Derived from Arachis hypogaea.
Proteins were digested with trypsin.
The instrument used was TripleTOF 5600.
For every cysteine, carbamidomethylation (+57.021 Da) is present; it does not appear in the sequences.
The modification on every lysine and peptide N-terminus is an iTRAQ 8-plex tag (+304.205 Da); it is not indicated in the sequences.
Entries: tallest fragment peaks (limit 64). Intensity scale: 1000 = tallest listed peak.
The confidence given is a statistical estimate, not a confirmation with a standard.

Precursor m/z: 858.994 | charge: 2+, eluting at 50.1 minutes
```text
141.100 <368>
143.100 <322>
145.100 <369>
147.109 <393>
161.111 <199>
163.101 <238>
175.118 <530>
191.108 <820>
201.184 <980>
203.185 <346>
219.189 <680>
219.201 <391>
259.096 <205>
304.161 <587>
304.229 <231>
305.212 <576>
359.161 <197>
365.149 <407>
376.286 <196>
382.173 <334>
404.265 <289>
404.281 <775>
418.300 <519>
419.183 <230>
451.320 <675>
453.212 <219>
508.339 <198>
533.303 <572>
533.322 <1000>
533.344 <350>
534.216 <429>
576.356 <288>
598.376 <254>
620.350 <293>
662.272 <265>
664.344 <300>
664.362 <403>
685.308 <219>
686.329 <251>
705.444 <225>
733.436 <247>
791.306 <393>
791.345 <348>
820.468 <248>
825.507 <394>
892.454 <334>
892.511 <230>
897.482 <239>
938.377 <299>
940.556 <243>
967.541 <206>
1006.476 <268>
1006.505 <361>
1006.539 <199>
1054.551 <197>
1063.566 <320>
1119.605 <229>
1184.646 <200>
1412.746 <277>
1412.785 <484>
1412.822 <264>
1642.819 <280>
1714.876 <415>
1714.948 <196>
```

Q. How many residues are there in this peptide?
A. The peptide is 9 residues long.

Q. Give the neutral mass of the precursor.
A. 1715.973 Da, the result of (m/z minus 1.00728) times 2.

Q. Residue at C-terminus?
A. Lysine, written K.

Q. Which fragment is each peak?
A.
y1 +K	451.320
y2 +F	598.376
y4 +NL	825.507
y5 +D	940.556
y7 +MI	1184.646
b1 +V	404.281
b2 +E	533.322
b3 +M	664.362
b6 +IDN	1006.505
b7 +L	1119.605
a1	376.286
whole tag	305.212

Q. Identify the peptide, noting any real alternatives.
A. VEMIDNLFK
Probability correct: 0.99
Competing matches: none in contention

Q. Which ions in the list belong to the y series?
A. y1, y2, y4, y5 and y7.

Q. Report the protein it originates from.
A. Protein argonaute (Ahy_A04g021608, A0A445DKV8), residues 693 to 701 (not unique: other genes encoding it, 2).

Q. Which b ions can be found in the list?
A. b1, b2, b3, b6 and b7.